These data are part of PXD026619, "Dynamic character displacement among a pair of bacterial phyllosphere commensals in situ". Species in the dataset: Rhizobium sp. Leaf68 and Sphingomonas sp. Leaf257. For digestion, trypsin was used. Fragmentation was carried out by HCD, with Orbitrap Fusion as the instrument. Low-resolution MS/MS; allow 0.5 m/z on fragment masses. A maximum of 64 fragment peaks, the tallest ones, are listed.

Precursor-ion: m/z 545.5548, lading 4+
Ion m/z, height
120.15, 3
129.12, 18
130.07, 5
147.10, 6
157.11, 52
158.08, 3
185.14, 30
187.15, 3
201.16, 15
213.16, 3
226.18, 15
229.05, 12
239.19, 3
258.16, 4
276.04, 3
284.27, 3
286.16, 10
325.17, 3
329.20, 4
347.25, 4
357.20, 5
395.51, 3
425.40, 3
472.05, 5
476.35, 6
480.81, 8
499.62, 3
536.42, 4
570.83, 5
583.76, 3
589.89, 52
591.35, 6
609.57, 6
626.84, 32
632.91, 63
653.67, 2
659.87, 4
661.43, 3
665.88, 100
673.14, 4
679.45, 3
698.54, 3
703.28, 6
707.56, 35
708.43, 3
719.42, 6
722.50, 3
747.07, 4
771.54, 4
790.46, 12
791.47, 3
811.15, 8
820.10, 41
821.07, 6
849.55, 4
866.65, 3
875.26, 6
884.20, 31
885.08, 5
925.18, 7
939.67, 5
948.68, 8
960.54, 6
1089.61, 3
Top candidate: ALVEGAPKPVKEGIAKDEAEK
Conf.: 0.99
PTMs: none; Molecular formula: C96H163N25O32; Backbone bonds with an ion: 15 of 20; Neutral mass: 2178.190 Da; Residues the ladder does not order: A1-L2, G5-A6, P9-V10, G13-I14, A19-E20
Ions assigned: y1-H2O 129.12, y1 147.10, a2 157.11, b2 185.14, y2-H2O 258.16, b3 284.27, y3-H2O 329.20, y3 347.25, y4 476.35, y9²⁺ 480.81, y17³⁺ 589.89, y5 591.35, y11²⁺ 609.57, y18³⁺ 632.91, y19³⁺ 665.88, y13²⁺ 707.56, y6 719.42, y14²⁺ 771.54, y7 790.46, y7 isotope 791.47, y15-H2O²⁺ 811.15, y15²⁺ 820.10, y17²⁺ 884.20, y18²⁺ 948.68, y9 960.54, y10 1089.61